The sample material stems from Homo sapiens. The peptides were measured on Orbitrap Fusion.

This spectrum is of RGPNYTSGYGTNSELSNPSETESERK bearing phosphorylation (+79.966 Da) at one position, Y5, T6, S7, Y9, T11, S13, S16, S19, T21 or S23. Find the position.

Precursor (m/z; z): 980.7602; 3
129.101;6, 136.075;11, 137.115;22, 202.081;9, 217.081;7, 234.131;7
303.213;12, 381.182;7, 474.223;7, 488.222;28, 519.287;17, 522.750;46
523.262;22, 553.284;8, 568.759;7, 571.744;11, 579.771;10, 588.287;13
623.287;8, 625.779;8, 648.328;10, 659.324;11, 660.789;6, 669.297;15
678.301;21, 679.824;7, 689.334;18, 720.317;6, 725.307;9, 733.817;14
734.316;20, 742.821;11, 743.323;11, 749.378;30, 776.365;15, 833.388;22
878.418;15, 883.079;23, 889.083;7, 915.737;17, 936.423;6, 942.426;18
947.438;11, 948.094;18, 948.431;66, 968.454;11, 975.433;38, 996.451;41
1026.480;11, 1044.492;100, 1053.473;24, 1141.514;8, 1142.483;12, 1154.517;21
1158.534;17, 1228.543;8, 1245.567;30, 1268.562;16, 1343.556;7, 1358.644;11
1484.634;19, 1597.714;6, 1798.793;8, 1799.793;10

With the modification on S19 there is a fit to y6 at 749.378 and y7 at 878.418; with it on T21 there is not. Judged by y9^2 at 571.744 and b17 at 1798.793, the fit is to S19 and not to S16. y4 at 519.287, y6 at 749.378 and y7 at 878.418 will fit S19 but will not fit S23. The answer is S19, corresponding to RGPNYTSGYGTNSELSNPS[Phospho]ETESERK.

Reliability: very high
Assigned peaks:
1044.492  y9-H3PO4
948.431  b18^2
522.750  y9-H3PO4^2
996.451  b9
749.378  y6
1245.567  y11-H3PO4
1053.473  b10
833.388  b8
678.301  b13^2
1154.517  b11
734.316  b14-H2O^2 M+1
1484.634  b14
689.334  b6
948.094  p-H3PO4^3
519.287  y4
1158.534  y10-H3PO4
1268.562  b12
669.297  b13-H2O^2
776.365  b7
878.418  y7
733.817  b14-H2O^2
588.287  b5
303.213  y2
1358.644  y12-H3PO4
968.454  a9
571.744  y9^2
136.075  Y immonium
743.323  b14^2 M+1
947.438  y8-H3PO4
742.821  b14^2
1799.793  b17 M+1
648.328  y5
579.771  y10-H3PO4^2
202.081  int(NS)
623.287  y11-H3PO4^2
1798.793  b17
625.779  b12-H2O^2
679.824  y12-H3PO4^2
474.223  y8-H3PO4^2
217.081  int(SE)
568.759  b11-H2O^2
129.101  y1-H2O
1597.714  b15